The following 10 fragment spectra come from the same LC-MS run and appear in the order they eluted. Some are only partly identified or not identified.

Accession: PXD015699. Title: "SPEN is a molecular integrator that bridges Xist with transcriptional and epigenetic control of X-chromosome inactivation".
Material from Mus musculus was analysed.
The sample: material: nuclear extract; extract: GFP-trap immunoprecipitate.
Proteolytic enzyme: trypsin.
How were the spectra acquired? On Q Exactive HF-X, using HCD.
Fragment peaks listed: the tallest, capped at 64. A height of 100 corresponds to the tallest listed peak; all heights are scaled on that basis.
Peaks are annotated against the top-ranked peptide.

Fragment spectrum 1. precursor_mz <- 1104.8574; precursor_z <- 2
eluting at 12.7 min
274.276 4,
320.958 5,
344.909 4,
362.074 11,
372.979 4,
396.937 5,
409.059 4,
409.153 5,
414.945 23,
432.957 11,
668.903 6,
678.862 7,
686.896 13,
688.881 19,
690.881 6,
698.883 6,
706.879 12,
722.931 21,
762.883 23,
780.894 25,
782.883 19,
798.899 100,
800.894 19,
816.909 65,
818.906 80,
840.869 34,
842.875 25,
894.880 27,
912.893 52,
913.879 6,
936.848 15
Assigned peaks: none made
Top hit: unidentified

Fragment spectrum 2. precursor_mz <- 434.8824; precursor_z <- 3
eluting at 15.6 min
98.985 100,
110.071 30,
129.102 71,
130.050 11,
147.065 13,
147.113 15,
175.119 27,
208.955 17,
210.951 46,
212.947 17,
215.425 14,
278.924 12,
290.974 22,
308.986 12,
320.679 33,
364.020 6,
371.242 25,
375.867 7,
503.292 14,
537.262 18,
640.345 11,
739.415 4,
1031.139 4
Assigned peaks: none made
Top hit: no confident match

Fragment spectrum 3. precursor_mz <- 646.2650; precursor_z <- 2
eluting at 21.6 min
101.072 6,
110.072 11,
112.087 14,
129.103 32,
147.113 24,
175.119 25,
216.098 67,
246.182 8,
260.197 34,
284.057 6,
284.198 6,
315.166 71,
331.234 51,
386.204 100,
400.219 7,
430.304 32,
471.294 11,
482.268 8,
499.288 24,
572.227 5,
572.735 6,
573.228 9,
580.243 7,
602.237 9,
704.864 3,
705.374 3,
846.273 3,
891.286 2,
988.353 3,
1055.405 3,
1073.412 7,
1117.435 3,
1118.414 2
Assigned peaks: none made
Top hit: unassigned

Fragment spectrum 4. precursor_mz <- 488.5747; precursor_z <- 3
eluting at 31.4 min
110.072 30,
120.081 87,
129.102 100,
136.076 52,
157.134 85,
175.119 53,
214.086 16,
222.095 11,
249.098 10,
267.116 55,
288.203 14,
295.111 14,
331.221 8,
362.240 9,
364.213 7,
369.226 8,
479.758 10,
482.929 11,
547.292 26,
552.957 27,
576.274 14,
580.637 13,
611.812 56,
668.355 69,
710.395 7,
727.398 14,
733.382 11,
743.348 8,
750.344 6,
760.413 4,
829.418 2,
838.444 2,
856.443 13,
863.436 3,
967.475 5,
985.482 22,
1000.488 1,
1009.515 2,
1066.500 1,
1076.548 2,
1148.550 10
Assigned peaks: none made
Top hit: no reliable match

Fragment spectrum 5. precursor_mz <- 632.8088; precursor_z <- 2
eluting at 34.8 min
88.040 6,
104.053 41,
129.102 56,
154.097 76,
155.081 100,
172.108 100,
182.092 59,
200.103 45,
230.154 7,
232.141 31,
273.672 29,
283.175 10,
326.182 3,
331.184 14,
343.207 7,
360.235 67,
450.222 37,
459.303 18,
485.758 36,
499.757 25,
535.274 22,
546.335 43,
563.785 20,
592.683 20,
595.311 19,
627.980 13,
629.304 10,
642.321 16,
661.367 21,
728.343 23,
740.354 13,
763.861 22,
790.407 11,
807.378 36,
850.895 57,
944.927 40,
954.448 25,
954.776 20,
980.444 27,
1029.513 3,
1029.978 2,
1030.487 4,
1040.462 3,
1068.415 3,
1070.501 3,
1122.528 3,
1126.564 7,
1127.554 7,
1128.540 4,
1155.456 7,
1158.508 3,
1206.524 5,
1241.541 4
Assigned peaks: none made
Top hit: no peptide assigned

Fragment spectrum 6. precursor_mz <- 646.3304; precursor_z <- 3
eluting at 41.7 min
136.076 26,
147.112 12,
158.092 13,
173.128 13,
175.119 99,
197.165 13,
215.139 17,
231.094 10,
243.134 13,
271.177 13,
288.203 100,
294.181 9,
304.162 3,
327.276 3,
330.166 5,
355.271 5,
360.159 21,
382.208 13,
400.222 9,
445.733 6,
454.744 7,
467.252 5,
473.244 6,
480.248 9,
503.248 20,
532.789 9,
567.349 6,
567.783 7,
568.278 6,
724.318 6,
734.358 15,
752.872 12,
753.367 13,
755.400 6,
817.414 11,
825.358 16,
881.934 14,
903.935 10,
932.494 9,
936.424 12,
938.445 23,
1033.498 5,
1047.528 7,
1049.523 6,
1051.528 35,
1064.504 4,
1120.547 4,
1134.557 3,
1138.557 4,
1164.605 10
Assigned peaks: none made
Top hit: unknown

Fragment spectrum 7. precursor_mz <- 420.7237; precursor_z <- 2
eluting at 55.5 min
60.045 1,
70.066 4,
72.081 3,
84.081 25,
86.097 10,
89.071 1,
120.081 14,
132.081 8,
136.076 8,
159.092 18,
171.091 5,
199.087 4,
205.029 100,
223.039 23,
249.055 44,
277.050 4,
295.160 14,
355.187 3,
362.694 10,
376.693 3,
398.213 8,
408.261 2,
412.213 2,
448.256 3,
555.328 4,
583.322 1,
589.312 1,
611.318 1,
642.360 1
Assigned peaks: none made
Top hit: unidentified

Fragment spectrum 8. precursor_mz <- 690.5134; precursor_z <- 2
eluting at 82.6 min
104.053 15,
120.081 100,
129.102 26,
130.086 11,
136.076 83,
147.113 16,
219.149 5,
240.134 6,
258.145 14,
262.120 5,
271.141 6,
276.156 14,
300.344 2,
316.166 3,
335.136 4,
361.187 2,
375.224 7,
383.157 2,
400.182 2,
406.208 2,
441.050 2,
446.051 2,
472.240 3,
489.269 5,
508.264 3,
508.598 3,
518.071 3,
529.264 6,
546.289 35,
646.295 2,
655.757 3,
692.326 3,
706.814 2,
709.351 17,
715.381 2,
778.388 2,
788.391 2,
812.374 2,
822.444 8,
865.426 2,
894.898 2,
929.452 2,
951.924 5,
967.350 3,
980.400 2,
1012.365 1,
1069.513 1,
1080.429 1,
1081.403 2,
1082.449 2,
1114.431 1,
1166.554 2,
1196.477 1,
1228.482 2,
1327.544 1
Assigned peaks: none made
Top hit: none found

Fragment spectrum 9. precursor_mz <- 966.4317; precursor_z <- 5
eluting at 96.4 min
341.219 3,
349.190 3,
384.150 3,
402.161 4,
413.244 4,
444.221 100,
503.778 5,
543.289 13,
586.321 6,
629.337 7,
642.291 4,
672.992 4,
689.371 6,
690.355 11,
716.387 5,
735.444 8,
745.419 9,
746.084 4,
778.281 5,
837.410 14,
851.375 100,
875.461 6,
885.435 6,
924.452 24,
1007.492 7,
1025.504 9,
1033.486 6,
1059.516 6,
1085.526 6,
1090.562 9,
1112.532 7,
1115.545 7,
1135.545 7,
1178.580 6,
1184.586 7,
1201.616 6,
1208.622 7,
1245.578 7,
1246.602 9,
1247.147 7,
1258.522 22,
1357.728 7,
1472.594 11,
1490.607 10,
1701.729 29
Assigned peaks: none made
Top hit: no peptide assigned

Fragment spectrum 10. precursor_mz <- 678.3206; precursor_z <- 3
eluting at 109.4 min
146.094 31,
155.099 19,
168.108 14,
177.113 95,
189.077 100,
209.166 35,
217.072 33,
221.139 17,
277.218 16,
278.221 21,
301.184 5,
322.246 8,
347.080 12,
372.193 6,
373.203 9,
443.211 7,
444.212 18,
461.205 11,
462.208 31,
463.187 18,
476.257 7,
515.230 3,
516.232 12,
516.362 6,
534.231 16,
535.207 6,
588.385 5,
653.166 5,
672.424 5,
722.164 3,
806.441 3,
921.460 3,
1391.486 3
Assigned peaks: none made
Top hit: no confident match